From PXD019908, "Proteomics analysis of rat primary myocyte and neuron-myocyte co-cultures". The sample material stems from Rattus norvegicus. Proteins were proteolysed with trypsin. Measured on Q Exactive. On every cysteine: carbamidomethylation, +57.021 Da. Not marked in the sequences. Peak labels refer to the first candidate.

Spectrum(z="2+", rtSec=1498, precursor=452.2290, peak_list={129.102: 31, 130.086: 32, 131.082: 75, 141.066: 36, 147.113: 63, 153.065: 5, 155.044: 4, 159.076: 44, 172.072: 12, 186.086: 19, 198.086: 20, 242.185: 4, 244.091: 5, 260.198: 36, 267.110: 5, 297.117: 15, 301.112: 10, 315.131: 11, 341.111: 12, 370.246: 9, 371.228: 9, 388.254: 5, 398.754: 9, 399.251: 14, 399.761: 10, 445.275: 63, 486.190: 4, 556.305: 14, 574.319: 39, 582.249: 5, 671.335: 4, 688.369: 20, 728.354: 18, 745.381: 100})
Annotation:
147.113: y1
260.198: y2
388.254: y3
445.275: y4
574.319: y5
688.369: y6
745.381: y7
159.076: b2
129.102: y1-H2O
130.086: y1-NH3
242.185: y2-H2O
370.246: y3-H2O
371.228: y3-NH3
556.305: y5-H2O
671.335: y6-NH3
728.354: y7-NH3
141.066: b2-H2O
198.086: b3-H2O
131.082: a2
172.072: int(GN)
186.086: int(GQ)
244.091: int(NE)
297.117: int(EGQ-H2O)
301.112: int(GNE)
315.131: int(EGQ)
Suggested sequence: GTGNEGQLK
Chance of being right: 99%
Calculated mass: 902.4458 Da | Share of listed intensity explained: 91% | Bond coverage: 7 of 8 | Protein: Beta-glucuronidase (Gusb, P06760) | Species: Rattus norvegicus | Stretches of unproven order: G1-T2